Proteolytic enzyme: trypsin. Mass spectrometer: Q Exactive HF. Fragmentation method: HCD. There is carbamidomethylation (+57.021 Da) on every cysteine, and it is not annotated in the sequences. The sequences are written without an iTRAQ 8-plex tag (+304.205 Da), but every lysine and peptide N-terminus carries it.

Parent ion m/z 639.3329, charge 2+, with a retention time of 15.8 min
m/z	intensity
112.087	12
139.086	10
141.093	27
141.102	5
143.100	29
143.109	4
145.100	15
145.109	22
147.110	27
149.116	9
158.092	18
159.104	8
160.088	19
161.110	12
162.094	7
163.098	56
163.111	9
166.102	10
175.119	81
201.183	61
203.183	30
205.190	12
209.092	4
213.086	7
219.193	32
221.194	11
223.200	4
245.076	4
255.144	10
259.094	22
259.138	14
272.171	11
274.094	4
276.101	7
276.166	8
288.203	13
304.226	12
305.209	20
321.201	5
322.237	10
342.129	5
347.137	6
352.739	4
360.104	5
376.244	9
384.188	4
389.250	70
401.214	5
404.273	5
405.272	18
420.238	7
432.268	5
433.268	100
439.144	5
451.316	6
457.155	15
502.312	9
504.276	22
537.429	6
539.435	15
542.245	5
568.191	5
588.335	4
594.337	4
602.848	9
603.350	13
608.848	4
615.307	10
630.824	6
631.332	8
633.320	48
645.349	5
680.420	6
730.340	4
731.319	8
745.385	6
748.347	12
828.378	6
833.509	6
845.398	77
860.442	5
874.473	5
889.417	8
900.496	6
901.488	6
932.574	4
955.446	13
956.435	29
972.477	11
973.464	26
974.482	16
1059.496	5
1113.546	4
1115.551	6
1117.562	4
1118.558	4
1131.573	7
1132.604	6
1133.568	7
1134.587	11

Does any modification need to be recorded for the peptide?
Negative.

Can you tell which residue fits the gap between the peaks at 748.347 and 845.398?
The observed gap, 97.051, agrees with the residue mass of proline (P), 97.053.

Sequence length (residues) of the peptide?
8 residues in total.

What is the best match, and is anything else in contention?
QPDEDLTR
P(correct): 99%

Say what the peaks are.
112.087 → immonium R-NH3
158.092 → y1-NH3
175.119 → y1
259.138 → y2-NH3
276.166 → y2
342.129 → PDE internal
360.104 → DED internal
389.250 → y3
405.272 → a1
433.268 → b1
457.155 → PDED internal
504.276 → y4
615.307 → y5-H2O
630.824 → precursor-NH3++
631.332 → precursor-NH3++ M+1
633.320 → y5
645.349 → b3
730.340 → y6-H2O
731.319 → y6-NH3
748.347 → y6
828.378 → y7-NH3
845.398 → y7
889.417 → b5

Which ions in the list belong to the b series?
b1, b3 and b5.

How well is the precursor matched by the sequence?
With a calculated m/z of 639.3356, the error comes to -4.2 ppm.